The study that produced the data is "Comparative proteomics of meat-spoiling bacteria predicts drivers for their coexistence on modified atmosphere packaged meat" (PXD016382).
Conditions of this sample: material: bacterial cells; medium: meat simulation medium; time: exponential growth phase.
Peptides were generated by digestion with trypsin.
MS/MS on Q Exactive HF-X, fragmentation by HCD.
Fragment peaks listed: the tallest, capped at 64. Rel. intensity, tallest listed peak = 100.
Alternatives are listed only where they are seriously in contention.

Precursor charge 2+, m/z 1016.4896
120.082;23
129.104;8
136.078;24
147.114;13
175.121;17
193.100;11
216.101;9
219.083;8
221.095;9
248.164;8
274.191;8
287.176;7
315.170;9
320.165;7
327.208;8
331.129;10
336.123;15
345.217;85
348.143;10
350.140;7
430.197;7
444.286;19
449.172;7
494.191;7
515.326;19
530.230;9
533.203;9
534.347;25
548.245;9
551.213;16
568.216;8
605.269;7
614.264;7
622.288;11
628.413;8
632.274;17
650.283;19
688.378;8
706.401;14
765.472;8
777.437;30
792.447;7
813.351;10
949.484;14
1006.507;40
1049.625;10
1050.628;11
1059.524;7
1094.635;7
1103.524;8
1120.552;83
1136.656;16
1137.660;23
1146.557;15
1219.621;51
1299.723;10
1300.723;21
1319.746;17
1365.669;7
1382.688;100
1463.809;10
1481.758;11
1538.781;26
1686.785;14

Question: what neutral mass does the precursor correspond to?
2030.965 Da = 2 × (m/z − 1.00728).

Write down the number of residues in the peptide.
It has 20 residues.

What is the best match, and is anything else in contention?
GYDSAGVYVNGGDAGDFLVR
ID confidence: 99%

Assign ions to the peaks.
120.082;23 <F immonium>
129.104;8 <?>
136.078;24 <Y immonium>
147.114;13 <?>
175.121;17 <y1>
193.100;11 <a2>
216.101;9 <int. SAG>
219.083;8 <?>
221.095;9 <b2>
248.164;8 <?>
274.191;8 <y2>
287.176;7 <?>
315.170;9 <int. SAGV>
320.165;7 <int. GVY>
327.208;8 <?>
331.129;10 <int. DSAG>
336.123;15 <b3>
345.217;85 <?>
348.143;10 <?>
350.140;7 <?>
430.197;7 <?>
444.286;19 <?>
449.172;7 <?>
494.191;7 <b5>
515.326;19 <?>
530.230;9 <?>
533.203;9 <b6-H2O>
534.347;25 <y4>
548.245;9 <?>
551.213;16 <b6>
568.216;8 <?>
605.269;7 <?>
614.264;7 <?>
622.288;11 <a7>
628.413;8 <?>
632.274;17 <b7-H2O>
650.283;19 <b7>
688.378;8 <?>
706.401;14 <y6>
765.472;8 <?>
777.437;30 <y7>
792.447;7 <?>
813.351;10 <b8>
949.484;14 <y9>
1006.507;40 <y10>
1049.625;10 <?>
1050.628;11 <?>
1059.524;7 <?>
1094.635;7 <?>
1103.524;8 <y11-NH3>
1120.552;83 <y11>
1136.656;16 <?>
1137.660;23 <?>
1146.557;15 <?>
1219.621;51 <y12>
1299.723;10 <?>
1300.723;21 <?>
1319.746;17 <?>
1365.669;7 <y13-NH3>
1382.688;100 <y13>
1463.809;10 <?>
1481.758;11 <y14>
1538.781;26 <y15>
1686.785;14 <?>
Apparently also in the isolation window: MSFSDYYSGVQHIGIPTK/2 at m/z 1015.50, with y1 147.114, b2 219.083, y2 248.164, y3 345.217, y5 515.326, b5 568.216, y6 628.413, y7 765.472, y10 1049.625, y11 1136.656, y12 1299.723